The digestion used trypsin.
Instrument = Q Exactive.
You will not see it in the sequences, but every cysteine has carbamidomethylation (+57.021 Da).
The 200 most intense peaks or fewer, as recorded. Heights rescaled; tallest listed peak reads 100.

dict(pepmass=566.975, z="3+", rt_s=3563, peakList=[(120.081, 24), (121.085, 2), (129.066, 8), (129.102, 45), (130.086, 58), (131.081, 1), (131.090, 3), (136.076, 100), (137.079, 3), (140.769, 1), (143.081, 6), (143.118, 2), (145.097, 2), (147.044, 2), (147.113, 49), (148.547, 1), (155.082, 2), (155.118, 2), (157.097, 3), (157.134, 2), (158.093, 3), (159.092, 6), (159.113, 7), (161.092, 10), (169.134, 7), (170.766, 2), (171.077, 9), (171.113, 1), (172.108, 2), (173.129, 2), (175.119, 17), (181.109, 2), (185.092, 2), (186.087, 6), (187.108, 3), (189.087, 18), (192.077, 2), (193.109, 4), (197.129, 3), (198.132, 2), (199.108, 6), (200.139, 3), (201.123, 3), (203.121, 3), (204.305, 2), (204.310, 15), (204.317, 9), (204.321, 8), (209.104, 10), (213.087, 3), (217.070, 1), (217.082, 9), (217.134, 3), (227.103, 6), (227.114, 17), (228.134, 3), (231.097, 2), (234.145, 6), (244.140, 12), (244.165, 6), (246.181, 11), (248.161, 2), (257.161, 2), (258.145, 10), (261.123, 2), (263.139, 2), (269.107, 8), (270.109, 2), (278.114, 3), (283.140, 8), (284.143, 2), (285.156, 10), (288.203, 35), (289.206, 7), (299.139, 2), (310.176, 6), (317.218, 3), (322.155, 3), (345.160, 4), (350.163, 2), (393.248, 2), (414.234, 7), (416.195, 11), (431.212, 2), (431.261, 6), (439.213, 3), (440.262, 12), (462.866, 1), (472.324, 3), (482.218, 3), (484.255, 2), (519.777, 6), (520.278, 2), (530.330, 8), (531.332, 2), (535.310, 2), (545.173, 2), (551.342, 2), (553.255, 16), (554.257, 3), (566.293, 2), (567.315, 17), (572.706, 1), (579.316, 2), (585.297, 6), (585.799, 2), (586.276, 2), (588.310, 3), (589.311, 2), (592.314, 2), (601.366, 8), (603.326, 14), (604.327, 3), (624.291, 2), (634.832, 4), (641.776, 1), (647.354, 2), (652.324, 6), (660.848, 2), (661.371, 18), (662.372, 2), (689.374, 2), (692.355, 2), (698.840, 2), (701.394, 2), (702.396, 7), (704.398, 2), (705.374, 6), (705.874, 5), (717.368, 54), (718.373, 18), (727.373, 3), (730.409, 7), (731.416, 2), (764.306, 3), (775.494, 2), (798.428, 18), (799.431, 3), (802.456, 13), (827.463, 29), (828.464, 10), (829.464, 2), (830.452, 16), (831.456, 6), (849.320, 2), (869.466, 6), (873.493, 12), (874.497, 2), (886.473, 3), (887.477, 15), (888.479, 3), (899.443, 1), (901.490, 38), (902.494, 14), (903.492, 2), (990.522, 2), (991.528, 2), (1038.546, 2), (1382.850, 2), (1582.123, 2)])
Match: SRPVYNIAHMVNAVK
Reliability: 0.99
Not ruled out: nothing close
Elemental formula: C75H123N23O20S | Calculated monoisotopic mass: 1697.9035 Da | Intensity explained: 58% | Bonds covered: 12 of 14 | Order not fixed by the main ion series: S1-R2, P3-V4
Fragment ions:
m/z 147.11: y1 +K
m/z 246.18: y2 +V
m/z 317.22: y3 +A
m/z 159.11: y3++
m/z 431.26: y4 +N
m/z 530.33: y5 +V
m/z 661.37: y6 +M
m/z 798.43: y7 +H
m/z 869.47: y8 +A
m/z 244.14: b2 +SR
m/z 440.26: b4 +PV
m/z 603.33: b5 +Y
m/z 717.37: b6 +N
m/z 830.45: b7 +I
m/z 901.49: b8 +A
m/z 1038.55: b9 +H
m/z 519.78: b9++
m/z 585.30: b10++ +M
m/z 634.83: b11++ +V
m/z 727.37: b13++ +NA
m/z 129.10: y1-H2O
m/z 130.09: y1-NH3
m/z 414.23: y4-NH3
m/z 227.11: b2-NH3
m/z 689.37: a6
m/z 802.46: a7
m/z 873.49: a8
m/z 143.12: internal AV-CO
m/z 158.09: internal NA-CO
m/z 169.13: internal PV-CO
m/z 171.11: internal AV
m/z 181.11: internal AH-CO
m/z 186.09: internal NA
m/z 197.13: internal PV
m/z 200.14: internal NI-CO
m/z 209.10: internal AH
m/z 228.13: internal NI
m/z 263.14: internal VY
m/z 269.11: internal HM
m/z 278.11: internal YN
m/z 285.16: internal VNA
m/z 345.16: internal MVN
m/z 416.20: internal MVNA
m/z 439.21: internal AHMV
m/z 482.22: internal HMVN
m/z 136.08: Y immonium
m/z 131.09: y1-NH3 isotope
m/z 137.08: Y immonium isotope
m/z 270.11: internal HM isotope
m/z 520.28: b9++ isotope
m/z 531.33: y5 isotope
m/z 585.80: b10++ isotope
m/z 604.33: b5 isotope
m/z 662.37: y6 isotope
m/z 718.37: b6 isotope
m/z 799.43: y7 isotope
m/z 831.46: b7 isotope
m/z 874.50: a8 isotope
m/z 902.49: b8 isotope
m/z 903.49: b8 2nd isotope